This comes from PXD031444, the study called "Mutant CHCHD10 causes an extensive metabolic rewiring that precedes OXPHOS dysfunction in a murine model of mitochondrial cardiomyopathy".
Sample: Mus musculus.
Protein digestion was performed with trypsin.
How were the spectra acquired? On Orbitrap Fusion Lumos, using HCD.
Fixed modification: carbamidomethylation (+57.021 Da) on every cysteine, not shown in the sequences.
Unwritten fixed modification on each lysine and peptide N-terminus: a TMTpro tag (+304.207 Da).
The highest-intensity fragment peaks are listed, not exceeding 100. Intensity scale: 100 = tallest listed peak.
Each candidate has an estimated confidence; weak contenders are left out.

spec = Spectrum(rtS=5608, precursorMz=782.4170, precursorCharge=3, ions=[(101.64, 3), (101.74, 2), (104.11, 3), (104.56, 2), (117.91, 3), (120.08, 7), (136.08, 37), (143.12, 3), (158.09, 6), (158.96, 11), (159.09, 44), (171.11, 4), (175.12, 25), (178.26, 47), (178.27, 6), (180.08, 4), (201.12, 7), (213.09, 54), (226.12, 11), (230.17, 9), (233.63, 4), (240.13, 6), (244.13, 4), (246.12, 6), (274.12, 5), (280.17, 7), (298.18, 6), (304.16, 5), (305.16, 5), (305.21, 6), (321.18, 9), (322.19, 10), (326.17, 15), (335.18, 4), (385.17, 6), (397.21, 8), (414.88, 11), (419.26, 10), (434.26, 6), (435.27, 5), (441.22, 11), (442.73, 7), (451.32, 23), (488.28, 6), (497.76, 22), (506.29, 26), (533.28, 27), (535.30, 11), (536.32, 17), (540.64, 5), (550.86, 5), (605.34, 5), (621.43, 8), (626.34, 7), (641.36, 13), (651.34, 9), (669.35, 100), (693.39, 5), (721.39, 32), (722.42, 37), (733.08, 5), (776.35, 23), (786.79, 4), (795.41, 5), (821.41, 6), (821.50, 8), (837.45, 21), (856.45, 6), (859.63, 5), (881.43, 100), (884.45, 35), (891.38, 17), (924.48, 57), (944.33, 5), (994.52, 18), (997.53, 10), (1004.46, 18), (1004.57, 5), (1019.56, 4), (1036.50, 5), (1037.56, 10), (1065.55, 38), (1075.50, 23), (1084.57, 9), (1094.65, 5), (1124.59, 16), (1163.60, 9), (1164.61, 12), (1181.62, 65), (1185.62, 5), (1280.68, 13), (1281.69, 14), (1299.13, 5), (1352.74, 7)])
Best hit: NSYPDLAVGSLSDSVTIFR - 99%
Modified residues: only the fixed ones | Formula: C98[13C]7H166N24[15N]2O34 | Explained intensity: 58% | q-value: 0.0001 | Stretches of unproven order: P4-D5, S14-V15
Fragment ions:
y1	175.12
y2	322.19
y3	435.27
y4	536.32
y6	722.42
y7	837.45
y8	924.48
y9	1037.56
y10	1124.59
y11	1181.62
y12	1280.68
b1	419.26
b2	506.29
b3	669.35
b5	881.43
b6	994.52
b7	1065.55
b8	1164.61
y1-NH3	158.09
y2-NH3	305.16
y9-H2O	1019.56
y11-H2O	1163.60
b2-H2O	488.28
b3-H2O	651.34
a3	641.36
int. AV-CO	143.12
int. AV	171.11
int. SL	201.12
int. PD	213.09
int. VGS-H2O	226.12
int. VGS	244.13
int. PDL	326.17
int. PDLA	397.21
immonium F	120.08
immonium Y	136.08
tag ion	305.21
y12 M+1	1281.69